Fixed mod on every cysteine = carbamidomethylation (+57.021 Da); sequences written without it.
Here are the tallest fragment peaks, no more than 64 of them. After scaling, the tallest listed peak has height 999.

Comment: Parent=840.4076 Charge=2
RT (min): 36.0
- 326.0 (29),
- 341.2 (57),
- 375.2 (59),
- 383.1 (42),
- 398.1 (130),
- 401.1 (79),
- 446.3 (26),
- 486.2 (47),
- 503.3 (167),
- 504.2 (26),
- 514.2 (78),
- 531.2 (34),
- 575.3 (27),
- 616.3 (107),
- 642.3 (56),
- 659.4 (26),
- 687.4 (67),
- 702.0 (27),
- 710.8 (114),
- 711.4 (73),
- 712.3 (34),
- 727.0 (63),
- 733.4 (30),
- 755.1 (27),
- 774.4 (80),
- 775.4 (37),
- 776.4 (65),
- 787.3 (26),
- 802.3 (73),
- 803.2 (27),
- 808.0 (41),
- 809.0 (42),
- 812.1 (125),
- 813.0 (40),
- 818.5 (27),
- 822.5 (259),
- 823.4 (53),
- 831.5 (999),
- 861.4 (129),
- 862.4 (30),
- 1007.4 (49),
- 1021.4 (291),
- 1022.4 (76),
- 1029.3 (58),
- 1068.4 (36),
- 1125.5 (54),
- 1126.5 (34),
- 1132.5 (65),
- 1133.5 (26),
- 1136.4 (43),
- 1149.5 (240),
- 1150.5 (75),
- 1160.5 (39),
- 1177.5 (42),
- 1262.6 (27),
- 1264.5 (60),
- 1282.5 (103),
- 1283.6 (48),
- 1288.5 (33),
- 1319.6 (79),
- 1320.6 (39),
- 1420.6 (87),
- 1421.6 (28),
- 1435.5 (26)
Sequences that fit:
#1 QMTGLQCSSALGALDK [99%]
Formula: C68H118N20O25S2; Error: -0.7 ppm; Intensity explained: 68%; Bond coverage: 13 of 15; Observed mass: 1678.801 Da; Order not shown by the fragments: L14-K16
Peak annotations:
y3	375.2
y4	446.3
y5	503.3
y6	616.3
y7	687.4
y8	774.4
y9	861.4
y10	1021.4
y11	1149.5
y11²⁺	575.3
y12	1262.6
y13	1319.6
y14	1420.6
y14²⁺	710.8
y15²⁺	776.4
b5	531.2
b6	659.4
b11	1177.5
y5-NH3	486.2
y11-NH3	1132.5
b4-NH3	401.1
b5-NH3	514.2
b6-NH3	642.3
b7-NH3	802.3
b11-NH3	1160.5
b13-NH3	1288.5
prec-H2O²⁺	831.5
y5 M+1	504.2
y8 M+1	775.4
b7-NH3 M+1	803.2
y9 M+1	862.4
y10 M+1	1022.4
y11-NH3 M+1	1133.5
y11 M+1	1150.5
y13 M+1	1320.6
y14 M+1	1421.6

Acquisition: Data were collected with CID fragmentation on Orbitrap Fusion ETD. Expect fragment mass errors of up to 0.5 m/z. Material: synthetic peptides.